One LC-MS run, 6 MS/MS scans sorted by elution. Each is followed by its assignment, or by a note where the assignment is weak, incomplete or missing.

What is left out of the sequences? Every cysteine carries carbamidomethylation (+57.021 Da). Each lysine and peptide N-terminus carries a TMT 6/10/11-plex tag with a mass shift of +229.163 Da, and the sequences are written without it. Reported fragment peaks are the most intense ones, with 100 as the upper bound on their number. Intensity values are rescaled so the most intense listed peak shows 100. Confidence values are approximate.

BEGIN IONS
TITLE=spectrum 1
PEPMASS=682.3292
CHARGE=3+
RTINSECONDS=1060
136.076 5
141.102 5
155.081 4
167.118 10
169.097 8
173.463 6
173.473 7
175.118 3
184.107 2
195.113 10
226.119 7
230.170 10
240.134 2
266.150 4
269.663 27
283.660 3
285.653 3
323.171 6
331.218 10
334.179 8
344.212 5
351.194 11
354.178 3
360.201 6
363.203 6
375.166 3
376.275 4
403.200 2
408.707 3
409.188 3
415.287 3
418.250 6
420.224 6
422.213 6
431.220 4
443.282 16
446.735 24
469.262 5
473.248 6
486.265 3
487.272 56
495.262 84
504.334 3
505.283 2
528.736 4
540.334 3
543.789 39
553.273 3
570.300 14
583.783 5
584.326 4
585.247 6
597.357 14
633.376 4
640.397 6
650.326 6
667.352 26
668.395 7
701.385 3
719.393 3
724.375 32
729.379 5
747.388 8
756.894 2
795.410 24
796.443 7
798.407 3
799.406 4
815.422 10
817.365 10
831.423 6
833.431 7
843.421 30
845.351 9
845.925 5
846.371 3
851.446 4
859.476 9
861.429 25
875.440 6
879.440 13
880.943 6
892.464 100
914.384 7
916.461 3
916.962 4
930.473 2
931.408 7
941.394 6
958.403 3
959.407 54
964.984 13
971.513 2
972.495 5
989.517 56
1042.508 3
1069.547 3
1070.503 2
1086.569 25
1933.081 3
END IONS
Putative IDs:
#1 TSS(+79.97)PYNPPPAGPPPSNR (98%)
Modified residues: phosphorylation on S3
Share of listed intensity explained: 68%
Species: Chaetomium thermophilum
Observed mass: 2043.966 Da
Peak labels:
175.118: y1
473.248: y4
570.300: y5
285.653: y5++
667.352: y6
334.179: y6++
724.375: y7
795.410: y8
892.464: y9
446.735: y9++
989.517: y10
495.262: y10++
1086.569: y11
543.789: y11++
331.218: b1
418.250: b2
585.247: b3
959.407: b6
553.273: y5-NH3
650.326: y6-NH3
354.178: y7-NH3++
875.440: y9-NH3
971.513: y10-H2O
972.495: y10-NH3
1069.547: y11-NH3
487.272: b3-H3PO4
584.326: b4-H3PO4
747.388: b5-H3PO4
861.429: b6-H3PO4
941.394: b6-H2O
931.408: a6
141.102: PA-CO internal
155.081: GP internal
167.118: PP-CO internal
169.097: PA internal
195.113: PP internal
226.119: PAG internal
266.150: PPA internal
323.171: PPAG internal
363.203: PPPA internal
375.166: PYN internal
420.224: PPPAG internal
136.076: imm(Y)
230.170: intact tag

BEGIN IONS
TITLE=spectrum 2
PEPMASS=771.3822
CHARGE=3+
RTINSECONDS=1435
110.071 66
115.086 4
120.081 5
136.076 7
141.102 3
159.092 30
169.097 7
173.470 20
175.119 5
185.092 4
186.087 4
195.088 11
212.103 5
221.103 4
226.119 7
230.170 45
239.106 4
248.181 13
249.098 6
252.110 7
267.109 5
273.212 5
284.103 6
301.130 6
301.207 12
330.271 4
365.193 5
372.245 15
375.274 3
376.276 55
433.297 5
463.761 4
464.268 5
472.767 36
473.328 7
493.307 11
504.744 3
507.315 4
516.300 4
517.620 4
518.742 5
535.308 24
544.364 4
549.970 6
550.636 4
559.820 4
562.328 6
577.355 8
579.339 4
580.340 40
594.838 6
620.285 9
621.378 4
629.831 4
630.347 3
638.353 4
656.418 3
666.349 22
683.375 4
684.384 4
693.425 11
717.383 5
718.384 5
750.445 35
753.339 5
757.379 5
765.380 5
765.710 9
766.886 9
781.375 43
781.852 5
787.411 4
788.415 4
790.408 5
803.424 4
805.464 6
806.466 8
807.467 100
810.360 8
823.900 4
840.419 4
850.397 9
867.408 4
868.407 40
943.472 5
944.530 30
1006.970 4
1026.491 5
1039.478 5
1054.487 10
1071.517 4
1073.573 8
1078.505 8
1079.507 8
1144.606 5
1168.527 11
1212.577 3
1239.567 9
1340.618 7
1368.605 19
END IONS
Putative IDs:
#1 AAYMDSWNAEHGGISN(+0.98)K at M+2 (90%)
Modified residues: deamidation on N16
Share of listed intensity explained: 54%
Species: Chaetomium thermophilum
Observed mass: 2311.125 Da (M+2 peak)
Peak labels:
376.276: y1
805.464: y6
765.380: y12++
301.207: b1
372.245: b2
535.308: b3
666.349: b4
781.375: b5
868.407: b6
1054.487: b7
1168.527: b8
1239.567: b9
1368.605: b10
753.339: b11++
781.852: b12++
810.360: b13++
850.397: b6-H2O
273.212: a1
507.315: a3
638.353: a4
840.419: a6
1026.491: a7
1340.618: a10
252.110: HGG internal
365.193: HGGI internal
110.071: imm(H)
136.076: imm(Y)
159.092: imm(W)
230.170: intact tag
806.466: y6 isotope
807.467: y6 2nd isotope

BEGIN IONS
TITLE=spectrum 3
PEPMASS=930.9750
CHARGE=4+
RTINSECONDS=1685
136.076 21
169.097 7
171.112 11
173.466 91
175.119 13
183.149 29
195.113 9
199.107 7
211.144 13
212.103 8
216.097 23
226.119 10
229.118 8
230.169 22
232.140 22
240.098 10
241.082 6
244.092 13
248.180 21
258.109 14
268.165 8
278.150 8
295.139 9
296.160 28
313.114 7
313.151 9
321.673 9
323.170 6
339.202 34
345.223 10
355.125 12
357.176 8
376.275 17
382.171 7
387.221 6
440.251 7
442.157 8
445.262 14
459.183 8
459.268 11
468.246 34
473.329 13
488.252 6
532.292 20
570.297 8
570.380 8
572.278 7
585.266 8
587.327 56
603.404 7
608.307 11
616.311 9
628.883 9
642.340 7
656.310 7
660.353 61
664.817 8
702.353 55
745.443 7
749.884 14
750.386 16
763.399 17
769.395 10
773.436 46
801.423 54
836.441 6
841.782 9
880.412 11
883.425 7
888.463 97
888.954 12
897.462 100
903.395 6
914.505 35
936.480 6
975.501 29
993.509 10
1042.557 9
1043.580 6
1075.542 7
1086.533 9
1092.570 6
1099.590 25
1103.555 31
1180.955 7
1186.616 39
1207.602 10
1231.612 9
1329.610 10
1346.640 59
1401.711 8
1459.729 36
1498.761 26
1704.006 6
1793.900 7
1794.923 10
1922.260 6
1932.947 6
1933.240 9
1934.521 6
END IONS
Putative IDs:
#1 SQSQLDSQQDLPIQEPPTPSQSGQLVDQNIGR at M+1 (98%)
Modified residues: only the fixed ones
Share of listed intensity explained: 72%
Species: Chaetomium thermophilum
Observed mass: 3719.871 Da (M+1 peak)
Peak labels:
175.119: y1
232.140: y2
345.223: y3
459.268: y4
587.327: y5
702.353: y6
801.423: y7
914.505: y8
1042.557: y9
1099.590: y10
1186.616: y11
1401.711: y13
1498.761: y14
749.884: y14++
1793.900: y17
897.462: y17++
445.262: b2
532.292: b3
660.353: b4
773.436: b5
888.463: b6
975.501: b7
1103.555: b8
1231.612: b9
1346.640: b10
1459.729: b11
570.297: y5-NH3
888.954: y17-NH3++
642.340: b4-H2O
1086.533: b8-NH3
1329.610: b10-NH3
745.443: a5
171.112: IG internal
183.149: LP-CO internal
195.113: PP internal
199.107: PT internal
211.144: LP internal
216.097: QS internal
229.118: LD internal
240.098: QE-H2O internal
244.092: QD internal
258.109: QE internal
278.150: PPT-H2O internal
295.139: PSQ-H2O internal
296.160: PPT internal
313.151: PSQ internal
339.202: PIQ internal
357.176: QLD internal
459.183: DSQQ internal
468.246: PIQE internal
585.266: PSQSGQ internal
608.307: PPTPSQ internal
230.169: intact tag
750.386: y14++ isotope

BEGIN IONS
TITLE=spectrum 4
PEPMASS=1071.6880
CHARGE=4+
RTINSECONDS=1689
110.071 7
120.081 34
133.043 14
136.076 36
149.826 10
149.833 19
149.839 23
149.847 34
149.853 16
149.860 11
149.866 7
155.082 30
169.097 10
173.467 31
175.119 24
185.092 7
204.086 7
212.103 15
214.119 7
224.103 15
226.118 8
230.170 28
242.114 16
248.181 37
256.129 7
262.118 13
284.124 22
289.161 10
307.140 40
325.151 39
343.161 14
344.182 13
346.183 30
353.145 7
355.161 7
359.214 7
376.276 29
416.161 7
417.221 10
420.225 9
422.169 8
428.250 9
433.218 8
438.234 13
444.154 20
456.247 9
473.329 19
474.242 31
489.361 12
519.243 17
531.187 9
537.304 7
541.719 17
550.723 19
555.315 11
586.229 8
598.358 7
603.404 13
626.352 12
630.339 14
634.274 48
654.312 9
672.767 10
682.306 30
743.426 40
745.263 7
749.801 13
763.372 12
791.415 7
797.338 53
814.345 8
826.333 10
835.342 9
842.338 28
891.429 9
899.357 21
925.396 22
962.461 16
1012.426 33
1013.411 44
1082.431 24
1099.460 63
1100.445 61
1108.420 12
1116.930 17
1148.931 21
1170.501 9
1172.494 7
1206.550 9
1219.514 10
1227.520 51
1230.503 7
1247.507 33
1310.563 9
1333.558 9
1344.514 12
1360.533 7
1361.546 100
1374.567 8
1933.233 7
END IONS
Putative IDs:
#1 ECYCGNSFNPGSTLVAPGECSMTCM(+15.99)GASSQYCGAGNR at M+1 (75%)
#2 ECYCGNSFNPGSTLVAPGECSM(+15.99)TCMGASSQYCGAGNR at M+1 (20%)
The fragments leave the site open.
Species: Chaetomium thermophilum
Observed mass: 4282.723 Da (M+1 peak)
Peak labels (best match):
175.119: y1
289.161: y2
346.183: y3
417.221: y4
474.242: y5
634.274: y6
797.338: y7
925.396: y8
1012.426: y9
1099.460: y10
1170.501: y11
1227.520: y12
1148.931: y21++
359.214: b1
519.243: b2
682.306: b3
842.338: b4
899.357: b5
1013.411: b6
1100.445: b7
1247.507: b8
1361.546: b9
541.719: y10-NH3++
1310.563: y13-CH4SO
1116.930: y21-CH4SO++
1082.431: b7-H2O
1344.514: b9-NH3
654.312: a3
814.345: a4
1219.514: a8
1333.558: a9
155.082: PG internal
169.097: AP internal
212.103: NP internal
224.103: PGS-H2O internal
226.118: APG internal
242.114: PGS internal
262.118: FN internal
284.124: PGE internal
343.161: PGST internal
355.161: APGE internal
444.154: PGEC internal
456.247: PGSTL internal
531.187: PGECS internal
555.315: PGSTLV internal
120.081: imm(F)
133.043: imm(C(cam))
136.076: imm(Y)
230.170: intact tag

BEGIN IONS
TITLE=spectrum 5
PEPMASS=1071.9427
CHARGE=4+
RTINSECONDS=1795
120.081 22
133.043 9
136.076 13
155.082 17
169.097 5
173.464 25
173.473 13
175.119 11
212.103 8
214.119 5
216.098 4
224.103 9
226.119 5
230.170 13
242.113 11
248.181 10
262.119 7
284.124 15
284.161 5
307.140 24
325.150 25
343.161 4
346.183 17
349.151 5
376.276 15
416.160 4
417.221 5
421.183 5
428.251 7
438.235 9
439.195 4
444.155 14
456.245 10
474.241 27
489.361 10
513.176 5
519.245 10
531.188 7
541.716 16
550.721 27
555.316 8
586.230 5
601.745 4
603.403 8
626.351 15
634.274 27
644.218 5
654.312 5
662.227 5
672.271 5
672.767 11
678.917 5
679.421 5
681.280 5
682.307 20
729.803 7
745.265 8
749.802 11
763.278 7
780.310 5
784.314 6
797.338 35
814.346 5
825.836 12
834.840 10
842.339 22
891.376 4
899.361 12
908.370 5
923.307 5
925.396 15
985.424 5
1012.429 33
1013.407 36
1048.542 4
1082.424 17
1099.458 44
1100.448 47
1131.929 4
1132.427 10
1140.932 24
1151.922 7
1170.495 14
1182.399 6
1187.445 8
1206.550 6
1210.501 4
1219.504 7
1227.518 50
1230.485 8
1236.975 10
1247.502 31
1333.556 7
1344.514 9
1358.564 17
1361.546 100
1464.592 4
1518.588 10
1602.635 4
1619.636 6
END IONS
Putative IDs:
#1 ECYCGNSFNPGSTLVAPGECSM(+15.99)TCMGASSQYCGAGNR at M+2 (95%)
Modified residues: oxidation on M22
Share of listed intensity explained: 63%
Species: Chaetomium thermophilum
Observed mass: 4283.742 Da (M+2 peak)
Peak labels:
175.119: y1
346.183: y3
417.221: y4
474.241: y5
634.274: y6
797.338: y7
925.396: y8
1012.429: y9
1099.458: y10
1170.495: y11
1227.518: y12
1358.564: y13
1518.588: y14
1619.636: y15
519.245: b2
682.307: b3
842.339: b4
899.361: b5
1013.407: b6
1247.502: b8
1361.546: b9
780.310: y7-NH3
908.370: y8-NH3
541.716: y10-NH3++
1210.501: y12-NH3
1082.424: b7-H2O
1230.485: b8-NH3
1344.514: b9-NH3
654.312: a3
814.346: a4
1219.504: a8
1333.556: a9
155.082: PG internal
169.097: AP internal
212.103: NP internal
216.098: SQ internal
224.103: PGS-H2O internal
226.119: APG internal
242.113: PGS internal
262.119: FN internal
284.124: PGE internal
343.161: PGST internal
349.151: NSF internal
444.155: PGEC internal
456.245: PGSTL internal
531.188: PGECS internal
555.316: PGSTLV internal
120.081: imm(F)
133.043: imm(C(cam))
136.076: imm(Y)
230.170: intact tag

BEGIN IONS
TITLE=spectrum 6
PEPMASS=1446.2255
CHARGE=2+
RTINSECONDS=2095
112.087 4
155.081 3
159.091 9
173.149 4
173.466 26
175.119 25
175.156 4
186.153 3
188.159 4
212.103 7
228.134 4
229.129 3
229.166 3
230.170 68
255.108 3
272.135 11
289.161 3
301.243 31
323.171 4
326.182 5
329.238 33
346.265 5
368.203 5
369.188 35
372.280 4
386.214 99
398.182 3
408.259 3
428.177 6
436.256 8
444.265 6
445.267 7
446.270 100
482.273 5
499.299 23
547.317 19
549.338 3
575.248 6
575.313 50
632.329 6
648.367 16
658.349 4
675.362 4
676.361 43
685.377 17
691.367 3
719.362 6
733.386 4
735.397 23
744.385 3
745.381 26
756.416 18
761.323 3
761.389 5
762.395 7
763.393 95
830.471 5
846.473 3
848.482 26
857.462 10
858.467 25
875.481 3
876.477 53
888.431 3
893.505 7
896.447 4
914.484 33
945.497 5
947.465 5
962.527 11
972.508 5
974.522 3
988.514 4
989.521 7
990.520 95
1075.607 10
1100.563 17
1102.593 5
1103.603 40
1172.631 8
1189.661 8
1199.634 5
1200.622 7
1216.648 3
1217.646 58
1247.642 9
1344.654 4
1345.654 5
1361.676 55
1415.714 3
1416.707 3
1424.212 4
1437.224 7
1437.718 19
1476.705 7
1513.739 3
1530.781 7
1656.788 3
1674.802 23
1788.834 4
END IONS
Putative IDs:
#1 VN(+0.98)ETSINLNPTDNFWGTAWIPNR at M+2 (90%)
Modified residues: deamidation on N2
Share of listed intensity explained: 53%
Species: Chaetomium thermophilum
Observed mass: 2890.436 Da (M+2 peak)
Peak labels:
175.119: y1
289.161: y2
386.214: y3
499.299: y4
685.377: y5
756.416: y6
857.462: y7
914.484: y8
1100.563: y9
1247.642: y10
1361.676: y11
1476.705: y12
1674.802: y14
1788.834: y15
329.238: b1
444.265: b2
761.389: b5
988.514: b7
272.135: y2-NH3
368.203: y3-H2O
369.188: y3-NH3
482.273: y4-NH3
1344.654: y11-NH3
1656.788: y14-H2O
301.243: a1
428.177: NPTD internal
575.248: PTDNF internal
761.323: PTDNFW internal
112.087: imm(R-NH3)
159.091: imm(W)
230.170: intact tag
762.395: b5 isotope
763.393: b5 2nd isotope
858.467: y7 isotope
989.521: b7 isotope
990.520: b7 2nd isotope
1345.654: y11-NH3 isotope

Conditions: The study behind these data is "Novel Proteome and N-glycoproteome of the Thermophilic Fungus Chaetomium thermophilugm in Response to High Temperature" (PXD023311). Sample from Thermochaetoides thermophila. Sample conditions: strain: CGMCC 3.17990; material: mycelium; medium: CCM medium; time: 3 days growth; temperature: 30, 50 and 55 °C mixed in one TMT set; fraction: 3. Digestion of the proteins employed trypsin. MS/MS on Q Exactive Plus, fragmentation by HCD.